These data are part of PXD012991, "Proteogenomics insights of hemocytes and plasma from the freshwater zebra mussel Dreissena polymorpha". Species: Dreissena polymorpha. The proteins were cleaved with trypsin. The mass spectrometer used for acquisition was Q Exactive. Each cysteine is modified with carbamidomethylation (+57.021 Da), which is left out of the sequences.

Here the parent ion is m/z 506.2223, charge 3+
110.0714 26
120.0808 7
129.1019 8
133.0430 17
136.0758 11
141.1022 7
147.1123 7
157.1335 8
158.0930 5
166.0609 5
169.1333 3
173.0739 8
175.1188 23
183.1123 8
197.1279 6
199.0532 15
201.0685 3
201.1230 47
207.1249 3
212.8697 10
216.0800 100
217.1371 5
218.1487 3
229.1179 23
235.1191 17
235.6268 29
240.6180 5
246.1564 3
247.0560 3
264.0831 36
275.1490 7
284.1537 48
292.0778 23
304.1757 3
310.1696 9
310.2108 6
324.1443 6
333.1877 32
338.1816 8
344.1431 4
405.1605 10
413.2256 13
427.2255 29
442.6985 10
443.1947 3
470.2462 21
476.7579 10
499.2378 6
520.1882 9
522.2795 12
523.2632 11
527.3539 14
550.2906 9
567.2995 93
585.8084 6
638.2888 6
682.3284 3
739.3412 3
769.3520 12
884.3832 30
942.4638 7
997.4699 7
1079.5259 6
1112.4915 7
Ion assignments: 567.2995 = y5 | 284.1537 = y5^2 | 201.1230 = int. LD-CO | 264.0831 = a2 | 333.1877 = y3 | 884.3832 = y8 | 235.6268 = y4^2 | 110.0714 = Imm-H | 292.0778 = b2 | 229.1179 = int. LD | 175.1188 = y1 | 470.2462 = y4 | 235.1191 = int. PH | 133.0430 = a1 | 769.3520 = y7 | 442.6985 = y8^2 | 405.1605 = b3 | 520.1882 = b4 | 1112.4915 = y10 | 275.1490 = y5-H2O^2 | 997.4699 = y9 | 499.2378 = y9^2 | 158.0930 = y1-NH3 | 344.1431 = int. DID | 246.1564 = y2 | 207.1249 = int. PH-CO | 682.3284 = y6
Call: CMLDIDSDPHSAR
Est. probability: 0.99
Competing matches: nothing close
Modifications: only the fixed ones
Precursor error: +0.3 ppm
Backbone bonds with an ion: 11 of 12
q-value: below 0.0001
Protein match: Pyruvate kinase (DPMN_181123, A0A9D4I507)
Taxon: Dreissena polymorpha